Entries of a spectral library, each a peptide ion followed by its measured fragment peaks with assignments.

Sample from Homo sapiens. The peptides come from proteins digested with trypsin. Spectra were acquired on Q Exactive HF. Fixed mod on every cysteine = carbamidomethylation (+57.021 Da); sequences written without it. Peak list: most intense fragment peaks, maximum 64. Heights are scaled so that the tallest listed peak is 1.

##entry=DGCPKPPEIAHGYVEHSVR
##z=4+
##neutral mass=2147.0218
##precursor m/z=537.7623
M/Z,relative abundance,label
149.045,0.19,
151.051,0.16,
172.072,0.38,
173.056,0.20,b2+
173.129,0.32,
175.119,0.46,y1+
185.056,0.18,
185.165,0.22,
190.083,0.55,
201.123,0.19,
209.103,0.24,
218.059,0.19,
222.891,0.13,
224.064,0.21,
226.155,1.00,
232.111,0.21,
274.188,0.15,y2+
275.382,0.14,
281.051,0.23,
299.060,0.96,
301.059,0.59,
310.175,0.19,
311.180,0.27,
320.159,0.14,int GYV
333.086,0.39,b3+
340.190,0.12,
360.027,0.17,
360.096,0.16,
361.219,0.82,y3+
369.169,0.12,
415.038,0.23,
416.036,0.46,
417.033,0.31,
488.283,0.17,
498.276,0.46,y4+
504.108,0.17,
519.257,0.21,
535.265,0.19,
627.315,0.17,y5+
643.262,0.17,
726.392,0.22,y6+
796.398,0.20,
817.481,0.18,
862.398,0.19,
881.378,0.43,b8+
889.444,0.21,y7+
946.479,0.34,y8+
947.466,0.21,
1520.042,0.16,
1830.016,0.15,
Conf.: 0.99

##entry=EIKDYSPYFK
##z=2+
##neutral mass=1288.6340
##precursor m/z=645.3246
M/Z,relative abundance,label
102.055,0.09,a1+
110.071,0.11,
118.086,0.04,
120.081,0.32,F immonium
129.066,0.05,
129.091,0.05,
129.102,1.00,y1-H2O+
130.086,0.23,y1-NH3+
133.043,0.06,
136.076,0.12,Y immonium
143.118,0.24,
145.097,0.03,
147.112,0.35,y1+
151.729,0.03,
157.133,0.11,
171.113,0.08,
173.092,0.06,
175.119,0.03,
185.128,0.05,
189.123,0.08,
197.129,0.10,
199.182,0.03,
201.123,0.06,
215.139,0.35,a2+
218.118,0.04,
227.103,0.03,
228.133,0.03,
233.130,0.03,
237.135,0.05,
242.186,0.04,int IK
243.134,0.05,b2+
244.130,0.05,int KD
261.125,0.04,
276.172,0.06,y2-H2O+
283.141,0.03,
294.180,0.26,y2+
408.190,0.05,int PYF
422.041,0.04,
457.243,0.04,y3+
463.181,0.03,int DYSP
468.243,0.13,b4-H2O+
516.173,0.05,
524.257,0.08,y8++
554.297,0.25,y4+
584.336,0.04,
631.296,0.04,b5-H2O+
636.313,0.07,precursor-H2O++
641.324,0.12,y5+
700.327,0.05,
716.311,0.03,
718.335,0.06,b6-H2O+
736.348,0.05,b6+
754.332,0.04,
790.411,0.04,
804.392,0.20,y6+
815.391,0.07,b7-H2O+
901.404,0.04,y7-H2O+
902.406,0.05,y7-NH3+
919.413,0.35,y7+
929.411,0.04,
933.355,0.04,
1047.506,0.16,y8+
1118.516,0.04,
Conf.: 0.99